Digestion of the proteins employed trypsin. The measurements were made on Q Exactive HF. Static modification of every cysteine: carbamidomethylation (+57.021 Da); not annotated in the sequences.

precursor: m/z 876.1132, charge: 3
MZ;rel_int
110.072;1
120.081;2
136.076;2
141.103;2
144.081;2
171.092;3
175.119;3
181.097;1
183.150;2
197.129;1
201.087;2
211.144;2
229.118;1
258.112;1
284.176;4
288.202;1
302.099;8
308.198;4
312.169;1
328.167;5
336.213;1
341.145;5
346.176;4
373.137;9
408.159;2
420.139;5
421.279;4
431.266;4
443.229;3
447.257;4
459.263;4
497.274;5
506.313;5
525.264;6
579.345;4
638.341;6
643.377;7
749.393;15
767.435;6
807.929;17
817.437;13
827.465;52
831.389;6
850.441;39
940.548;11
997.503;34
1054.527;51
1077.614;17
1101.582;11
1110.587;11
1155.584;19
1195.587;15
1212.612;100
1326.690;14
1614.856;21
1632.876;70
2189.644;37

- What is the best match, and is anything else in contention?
  DGEAYPTFLPPLIGTGFTNEAFLR (prob. 99%)

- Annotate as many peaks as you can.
  1212.612 -> y11, 1632.876 -> y15, 1054.527 -> y9, 850.441 -> y7, 997.503 -> y8, 1614.856 -> y15-18, 1155.584 -> y10, 807.929 -> y15-18(2+), 749.393 -> y6, 1195.587 -> y11-17, 373.137 -> b4, 302.099 -> b3, 328.167 -> PTF-18 internal, 506.313 -> y4, 346.176 -> PTF internal, 308.198 -> LPP internal, 421.279 -> LPPL internal, 459.263 -> PTFL internal, 175.119 -> y1, 211.144 -> LP internal, 120.081 -> imm(F), 201.087 -> EA internal, 183.150 -> LP-28 internal, 136.076 -> imm(Y), 288.202 -> y2